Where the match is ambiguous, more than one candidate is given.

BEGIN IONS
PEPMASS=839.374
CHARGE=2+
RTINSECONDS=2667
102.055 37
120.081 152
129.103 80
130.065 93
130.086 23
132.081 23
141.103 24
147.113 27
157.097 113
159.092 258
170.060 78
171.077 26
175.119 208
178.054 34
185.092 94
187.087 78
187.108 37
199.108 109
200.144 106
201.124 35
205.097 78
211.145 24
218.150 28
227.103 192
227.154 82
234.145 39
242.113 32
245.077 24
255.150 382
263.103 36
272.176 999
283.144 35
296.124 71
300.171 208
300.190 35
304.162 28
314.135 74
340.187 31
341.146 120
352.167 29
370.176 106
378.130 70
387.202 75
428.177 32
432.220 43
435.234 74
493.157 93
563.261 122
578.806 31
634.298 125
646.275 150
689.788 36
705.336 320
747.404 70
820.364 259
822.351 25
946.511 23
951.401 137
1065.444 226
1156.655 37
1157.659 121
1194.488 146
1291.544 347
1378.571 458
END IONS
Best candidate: WISPENMDAAMQER
Certainty: very high, 99%
Modified residues: none
Calculated mass: 1676.7287 Da
Observed mass: 1676.733 Da
Cleavage: one end was not made by the enzyme
Assignments:
102.055: immonium E
157.097: internal SP-28
159.092: immonium W
175.119: y1
185.092: internal SP
199.108: internal PE-28
201.124: internal IS
227.103: internal PE
272.176: a2
296.124: internal SPE-18
300.171: b2
304.162: y2
314.135: internal SPE
341.146: internal PEN
387.202: b3
428.177: internal SPEN
432.220: y3
563.261: y4
634.298: y5
646.275: y11^2+
689.788: y12^2+
705.336: y6
820.364: y7
951.401: y8
1065.444: y9
1194.488: y10
1291.544: y11
1378.571: y12

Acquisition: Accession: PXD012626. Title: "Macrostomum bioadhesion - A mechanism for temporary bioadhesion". Sampled organism(s): Macrostomum lignano. Sample conditions: strain: DV1; material: tail tissue; extract: deglycosylated. Digest: trypsin. The instrument in this experiment was Q Exactive; ions were fragmented by HCD.